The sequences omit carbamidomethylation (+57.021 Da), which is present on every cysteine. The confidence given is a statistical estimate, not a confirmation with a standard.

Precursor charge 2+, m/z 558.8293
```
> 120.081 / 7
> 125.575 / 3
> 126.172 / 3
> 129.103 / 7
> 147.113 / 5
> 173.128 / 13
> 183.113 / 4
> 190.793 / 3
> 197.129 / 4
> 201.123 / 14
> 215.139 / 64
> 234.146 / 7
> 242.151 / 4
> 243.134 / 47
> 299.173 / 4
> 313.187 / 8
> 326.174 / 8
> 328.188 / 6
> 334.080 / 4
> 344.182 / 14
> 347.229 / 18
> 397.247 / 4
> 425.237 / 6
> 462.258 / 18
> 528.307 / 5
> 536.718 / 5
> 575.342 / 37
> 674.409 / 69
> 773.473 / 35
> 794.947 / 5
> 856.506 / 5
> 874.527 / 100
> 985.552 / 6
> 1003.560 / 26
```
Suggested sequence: LETVVLDLSK
Confidence: secure, 99%
Elemental formula: C50H89N11O17; Protein: Sorting nexin-29-like (LOC113504556, A0A7E5WPR7); Taxon: Trichoplusia ni; Neutral mass: 1115.644 Da
Ion assignments:
y1: 147.113
y2: 234.146
y3: 347.229
y4: 462.258
y5: 575.342
y6: 674.409
y7: 773.473
y8: 874.527
y9: 1003.560
b2: 243.134
b3: 344.182
y1-H2O: 129.103
y8-H2O: 856.506
y9-H2O: 985.552
b3-H2O: 326.174
b4-H2O: 425.237
a2: 215.139
int(TV-CO): 173.128
int(TV-H2O): 183.113
int(TV): 201.123
int(VLD): 328.188

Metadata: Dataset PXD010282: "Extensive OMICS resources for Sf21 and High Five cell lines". Species listed for the study: Spodoptera frugiperda and Trichoplusia ni. Experimental condition: strain: High Five; material: cells; extract: tryptic peptides, high pH reversed-phase prefractionated; method: MaxQuant Andromeda peak list, HCD FTMS. The digesting enzyme was trypsin. The peak lists were processed by MaxQuant, which moves fragments of known charge to their 1+ m/z.